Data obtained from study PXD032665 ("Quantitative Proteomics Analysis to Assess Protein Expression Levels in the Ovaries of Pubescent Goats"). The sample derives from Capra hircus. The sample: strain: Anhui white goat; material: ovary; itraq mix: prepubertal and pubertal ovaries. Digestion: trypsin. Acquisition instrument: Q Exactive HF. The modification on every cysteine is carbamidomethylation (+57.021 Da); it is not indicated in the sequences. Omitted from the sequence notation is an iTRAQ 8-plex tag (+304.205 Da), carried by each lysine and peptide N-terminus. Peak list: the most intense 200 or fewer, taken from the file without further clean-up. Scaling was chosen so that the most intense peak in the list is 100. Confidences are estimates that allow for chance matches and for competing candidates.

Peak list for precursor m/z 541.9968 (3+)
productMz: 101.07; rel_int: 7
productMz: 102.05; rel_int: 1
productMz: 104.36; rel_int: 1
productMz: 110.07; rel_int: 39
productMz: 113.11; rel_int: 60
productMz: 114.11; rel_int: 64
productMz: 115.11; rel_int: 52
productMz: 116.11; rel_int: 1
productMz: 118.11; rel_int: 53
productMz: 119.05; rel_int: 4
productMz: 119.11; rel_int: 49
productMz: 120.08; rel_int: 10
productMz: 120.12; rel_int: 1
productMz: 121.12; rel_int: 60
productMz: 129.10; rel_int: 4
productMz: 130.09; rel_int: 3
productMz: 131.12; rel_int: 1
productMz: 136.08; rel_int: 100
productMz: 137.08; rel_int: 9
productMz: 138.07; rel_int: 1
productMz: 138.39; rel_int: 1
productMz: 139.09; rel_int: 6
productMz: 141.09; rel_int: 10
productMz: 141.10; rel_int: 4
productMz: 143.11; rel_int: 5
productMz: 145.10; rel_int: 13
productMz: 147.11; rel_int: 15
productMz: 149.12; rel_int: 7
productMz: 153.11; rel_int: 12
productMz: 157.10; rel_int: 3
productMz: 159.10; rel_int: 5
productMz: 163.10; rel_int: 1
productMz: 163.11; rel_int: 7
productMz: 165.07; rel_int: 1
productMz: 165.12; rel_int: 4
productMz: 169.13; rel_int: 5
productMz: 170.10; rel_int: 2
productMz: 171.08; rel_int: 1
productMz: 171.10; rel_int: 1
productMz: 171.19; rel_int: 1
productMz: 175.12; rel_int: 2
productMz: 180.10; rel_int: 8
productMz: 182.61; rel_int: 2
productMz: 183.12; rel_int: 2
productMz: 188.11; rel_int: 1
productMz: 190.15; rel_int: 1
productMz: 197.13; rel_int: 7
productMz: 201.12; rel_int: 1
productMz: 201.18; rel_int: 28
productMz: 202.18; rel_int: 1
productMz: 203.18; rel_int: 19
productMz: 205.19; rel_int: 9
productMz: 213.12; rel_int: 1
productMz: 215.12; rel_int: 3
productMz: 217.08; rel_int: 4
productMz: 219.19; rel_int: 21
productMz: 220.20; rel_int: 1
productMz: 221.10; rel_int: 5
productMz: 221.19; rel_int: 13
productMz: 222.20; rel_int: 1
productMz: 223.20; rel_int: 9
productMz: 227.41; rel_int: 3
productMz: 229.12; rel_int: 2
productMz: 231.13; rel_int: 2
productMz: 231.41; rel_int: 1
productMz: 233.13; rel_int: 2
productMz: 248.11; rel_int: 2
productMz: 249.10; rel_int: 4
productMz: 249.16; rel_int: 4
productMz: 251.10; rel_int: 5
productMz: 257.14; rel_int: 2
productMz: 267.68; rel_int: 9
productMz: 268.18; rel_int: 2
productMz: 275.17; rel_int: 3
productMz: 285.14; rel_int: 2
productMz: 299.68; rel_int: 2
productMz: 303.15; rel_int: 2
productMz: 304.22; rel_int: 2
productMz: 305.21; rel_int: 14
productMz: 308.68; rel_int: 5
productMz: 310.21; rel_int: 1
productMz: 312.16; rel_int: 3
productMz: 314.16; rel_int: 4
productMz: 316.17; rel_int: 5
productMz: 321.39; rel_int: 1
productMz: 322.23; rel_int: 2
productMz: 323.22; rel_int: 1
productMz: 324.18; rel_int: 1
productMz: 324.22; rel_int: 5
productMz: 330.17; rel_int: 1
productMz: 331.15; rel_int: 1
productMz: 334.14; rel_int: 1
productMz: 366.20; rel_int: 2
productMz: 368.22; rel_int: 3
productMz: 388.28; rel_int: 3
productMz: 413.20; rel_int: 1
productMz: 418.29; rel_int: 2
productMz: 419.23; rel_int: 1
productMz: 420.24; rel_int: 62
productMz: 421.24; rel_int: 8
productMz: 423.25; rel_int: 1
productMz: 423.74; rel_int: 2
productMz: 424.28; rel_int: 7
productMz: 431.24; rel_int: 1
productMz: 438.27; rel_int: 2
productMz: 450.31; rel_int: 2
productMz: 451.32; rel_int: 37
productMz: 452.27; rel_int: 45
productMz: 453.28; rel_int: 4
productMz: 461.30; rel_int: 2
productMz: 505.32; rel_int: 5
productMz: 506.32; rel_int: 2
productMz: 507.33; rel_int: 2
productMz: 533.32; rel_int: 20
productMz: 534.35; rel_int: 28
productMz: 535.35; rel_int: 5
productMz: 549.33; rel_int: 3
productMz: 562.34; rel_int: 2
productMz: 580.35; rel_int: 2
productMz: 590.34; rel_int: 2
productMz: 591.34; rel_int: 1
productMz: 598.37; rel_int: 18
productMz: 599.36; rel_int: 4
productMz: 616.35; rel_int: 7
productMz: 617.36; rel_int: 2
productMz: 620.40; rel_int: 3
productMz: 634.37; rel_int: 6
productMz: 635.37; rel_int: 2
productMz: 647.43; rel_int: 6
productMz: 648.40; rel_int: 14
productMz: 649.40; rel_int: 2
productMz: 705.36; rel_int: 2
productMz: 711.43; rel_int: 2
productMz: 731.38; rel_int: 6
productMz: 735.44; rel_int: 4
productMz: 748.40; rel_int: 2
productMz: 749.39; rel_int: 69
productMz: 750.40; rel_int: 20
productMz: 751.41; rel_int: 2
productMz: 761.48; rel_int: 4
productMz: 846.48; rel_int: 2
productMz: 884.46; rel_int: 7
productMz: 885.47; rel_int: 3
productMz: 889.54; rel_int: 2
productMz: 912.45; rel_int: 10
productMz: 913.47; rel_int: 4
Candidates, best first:
1. FPVIQHFK [probable]
PTMs: only the fixed ones
Chemical formula: C65[13C]14H122N18[15N]2O16
Theoretical neutral mass: 1622.9758 Da
Error: -4.5 ppm
Matched intensity: 40%
Ion assignments:
* 101.07 = Imm-Q
* 110.07 = Imm-H
* 113.11 = reporter
* 114.11 = reporter
* 115.11 = reporter
* 116.11 = reporter
* 118.11 = reporter
* 119.11 = reporter
* 120.12 = reporter
* 121.12 = reporter
* 305.21 = whole tag
* 368.22 = y3++
* 423.74 = y4-NH3++
* 424.28 = a1
* 451.32 = y1
* 452.27 = b1
* 453.28 = b1 13C
* 549.33 = b2
* 620.40 = a3
* 648.40 = b3
* 649.40 = b3 13C
* 735.44 = y3
* 761.48 = b4
* 846.48 = y4-NH3
* 889.54 = b5